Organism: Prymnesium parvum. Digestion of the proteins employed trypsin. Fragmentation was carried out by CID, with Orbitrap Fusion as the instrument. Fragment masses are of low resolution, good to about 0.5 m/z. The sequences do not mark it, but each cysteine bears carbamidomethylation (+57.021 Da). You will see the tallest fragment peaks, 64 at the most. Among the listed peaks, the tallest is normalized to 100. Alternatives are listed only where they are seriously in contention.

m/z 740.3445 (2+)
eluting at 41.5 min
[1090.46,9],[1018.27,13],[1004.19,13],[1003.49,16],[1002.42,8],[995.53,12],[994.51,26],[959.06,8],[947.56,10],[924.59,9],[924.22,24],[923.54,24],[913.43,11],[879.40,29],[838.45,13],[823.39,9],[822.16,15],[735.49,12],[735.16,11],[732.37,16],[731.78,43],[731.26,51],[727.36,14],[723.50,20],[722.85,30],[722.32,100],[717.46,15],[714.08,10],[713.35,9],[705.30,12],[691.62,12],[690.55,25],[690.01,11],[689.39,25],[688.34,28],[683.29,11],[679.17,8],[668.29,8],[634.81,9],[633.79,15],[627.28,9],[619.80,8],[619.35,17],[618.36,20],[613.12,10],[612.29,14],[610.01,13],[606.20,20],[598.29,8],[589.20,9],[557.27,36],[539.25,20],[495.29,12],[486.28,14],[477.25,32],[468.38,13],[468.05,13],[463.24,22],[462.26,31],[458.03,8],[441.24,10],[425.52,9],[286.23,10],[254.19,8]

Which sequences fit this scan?
* ASVDLATSEESGSAR | 99%

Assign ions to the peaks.
y5 (477.25) | y6 (606.20) | y7 (735.49) | y9 (923.54) | y9(2+) (462.26) | y10 (994.51) | b5 (486.28) | b6 (557.27) | b10 (1003.49) | b11 (1090.46) | b5-H2O (468.38) | b6-H2O (539.25) | b8-H2O (727.36) | prec-H2O(2+) (731.26) | y10 M+1 (995.53)

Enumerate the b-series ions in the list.
b5, b6, b10 and b11.

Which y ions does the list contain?
y5, y6, y7, y9 and y10.

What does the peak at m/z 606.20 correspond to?
The identity of the m/z 606.20 peak is y6: the last 6 residues (ESGSAR), charge 1+.

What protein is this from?
Uncharacterized protein (AB1Y20_021826, A0AB34JML6), residues 412 to 426.